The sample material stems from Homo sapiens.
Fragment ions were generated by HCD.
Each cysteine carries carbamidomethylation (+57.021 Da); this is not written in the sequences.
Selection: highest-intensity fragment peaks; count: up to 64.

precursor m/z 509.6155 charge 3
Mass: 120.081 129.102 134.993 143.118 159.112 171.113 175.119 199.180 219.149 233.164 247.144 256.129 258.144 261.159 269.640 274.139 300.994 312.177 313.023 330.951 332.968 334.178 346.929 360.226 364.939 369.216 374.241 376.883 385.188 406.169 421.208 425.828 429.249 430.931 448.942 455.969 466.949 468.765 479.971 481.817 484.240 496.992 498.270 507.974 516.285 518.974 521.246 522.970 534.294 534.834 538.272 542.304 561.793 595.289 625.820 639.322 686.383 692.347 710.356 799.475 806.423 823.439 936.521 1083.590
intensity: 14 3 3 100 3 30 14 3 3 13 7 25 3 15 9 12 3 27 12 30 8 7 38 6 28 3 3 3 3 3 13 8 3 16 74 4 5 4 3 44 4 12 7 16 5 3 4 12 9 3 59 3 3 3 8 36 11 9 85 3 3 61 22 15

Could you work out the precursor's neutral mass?
The value is 1525.825 Da, the product of (m/z − 1.00728) and 3.

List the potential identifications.
1. GLSSVFLIATPEHR (99%)

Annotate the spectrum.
[(143.118, "a2"), (710.356, "y6"), (823.439, "y7"), (538.272, "y4"), (639.322, "y5"), (171.113, "b2"), (312.177, "y2"), (256.129, "internal-SSV-18"), (936.521, "y8"), (261.159, "internal-FL"), (1083.590, "y9"), (175.119, "y1"), (120.081, "immonium F"), (421.208, "internal-SSVF"), (233.164, "internal-FL-28"), (274.139, "internal-SSV"), (686.383, "b7-18"), (269.640, "y4(2+)"), (692.347, "y6-18"), (334.178, "internal-SVF"), (247.144, "internal-VF"), (360.226, "internal-VFL"), (468.765, "y8(2+)"), (521.246, "y4-17"), (799.475, "b8-18"), (374.241, "internal-FLI"), (219.149, "internal-VF-28"), (542.304, "y9(2+)"), (258.144, "b3")]